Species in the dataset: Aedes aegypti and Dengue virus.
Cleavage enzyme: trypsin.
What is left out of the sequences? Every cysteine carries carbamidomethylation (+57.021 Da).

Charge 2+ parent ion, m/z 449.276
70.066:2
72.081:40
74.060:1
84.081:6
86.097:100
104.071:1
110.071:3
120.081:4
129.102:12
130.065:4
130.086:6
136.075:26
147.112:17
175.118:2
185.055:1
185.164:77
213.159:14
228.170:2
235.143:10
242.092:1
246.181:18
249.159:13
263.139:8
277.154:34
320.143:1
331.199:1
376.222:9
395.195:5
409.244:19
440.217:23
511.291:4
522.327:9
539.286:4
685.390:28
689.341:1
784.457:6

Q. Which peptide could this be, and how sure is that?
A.
1. LVYLYVK (99%)

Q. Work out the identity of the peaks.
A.
| m/z | ion |
|---|---|
| 72.081 | immonium V |
| 84.081 | immonium K-17 |
| 86.097 | immonium L/I |
| 129.102 | y1-18 |
| 130.086 | y1-17 |
| 136.075 | immonium Y |
| 147.112 | y1 |
| 185.164 | a2 |
| 213.159 | b2 |
| 228.170 | y2-18 |
| 235.143 | int. VY-28 |
| 246.181 | y2 |
| 249.159 | int. YL-28 |
| 263.139 | int. VY |
| 277.154 | int. YL |
| 376.222 | b3 |
| 409.244 | y3 |
| 440.217 | int. YLY |
| 522.327 | y4 |
| 539.286 | int. VYLY |
| 685.390 | y5 |
| 784.457 | y6 |

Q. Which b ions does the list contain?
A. b2 and b3.

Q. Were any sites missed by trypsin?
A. No missed sites.